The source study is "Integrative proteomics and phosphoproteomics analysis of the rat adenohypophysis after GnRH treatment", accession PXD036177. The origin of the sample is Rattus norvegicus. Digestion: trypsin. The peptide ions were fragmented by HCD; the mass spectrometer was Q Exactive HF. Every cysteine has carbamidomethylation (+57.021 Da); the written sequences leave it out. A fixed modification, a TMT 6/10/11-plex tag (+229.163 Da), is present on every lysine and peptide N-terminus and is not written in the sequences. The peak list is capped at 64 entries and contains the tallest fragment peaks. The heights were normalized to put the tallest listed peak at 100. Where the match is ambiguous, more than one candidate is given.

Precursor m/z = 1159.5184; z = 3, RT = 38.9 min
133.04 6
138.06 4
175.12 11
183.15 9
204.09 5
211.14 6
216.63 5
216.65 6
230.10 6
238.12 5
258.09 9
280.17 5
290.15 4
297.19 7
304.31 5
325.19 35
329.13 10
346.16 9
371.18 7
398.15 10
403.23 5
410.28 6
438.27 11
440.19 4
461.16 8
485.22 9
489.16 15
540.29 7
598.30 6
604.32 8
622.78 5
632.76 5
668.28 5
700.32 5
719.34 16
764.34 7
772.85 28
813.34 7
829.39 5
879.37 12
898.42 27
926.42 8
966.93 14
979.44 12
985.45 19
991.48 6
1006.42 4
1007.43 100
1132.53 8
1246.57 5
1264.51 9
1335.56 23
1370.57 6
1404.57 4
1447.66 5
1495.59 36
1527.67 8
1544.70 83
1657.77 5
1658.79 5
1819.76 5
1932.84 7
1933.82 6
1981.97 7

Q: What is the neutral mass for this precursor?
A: 3475.533 Da, where the mass equals 3 times (m/z − 1.00728).

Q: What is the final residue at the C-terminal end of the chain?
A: Residue: arginine (R).

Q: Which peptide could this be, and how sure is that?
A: {"GTSEDCQPCACPLNIPSNNFSPTCHLDR": "99%"}

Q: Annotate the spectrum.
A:
mz,ion
175.12,y1
290.15,y2
403.23,y3
540.29,y4
700.32,y5
898.42,y7
985.45,y8
1132.53,y9
1246.57,y10
1447.66,y12
1544.70,y13
772.85,y13²⁺
1657.77,y14
829.39,y14²⁺
1981.97,y17
991.48,y17²⁺
604.32,b4
719.34,b5
879.37,b6
1007.43,b7
1264.51,b9
1335.56,b10
1495.59,b11
1819.76,b14
1932.84,b15
1527.67,y13-NH3
764.34,y13-NH3²⁺
979.44,a7
183.15,int. PL-CO
211.14,int. PL
230.10,int. PC-CO
258.09,int. PC
325.19,int. PLN
329.13,int. PCA
371.18,int. CPL
438.27,int. PLNI
485.22,int. CPLN
489.16,int. PCAC
133.04,imm. C(cam)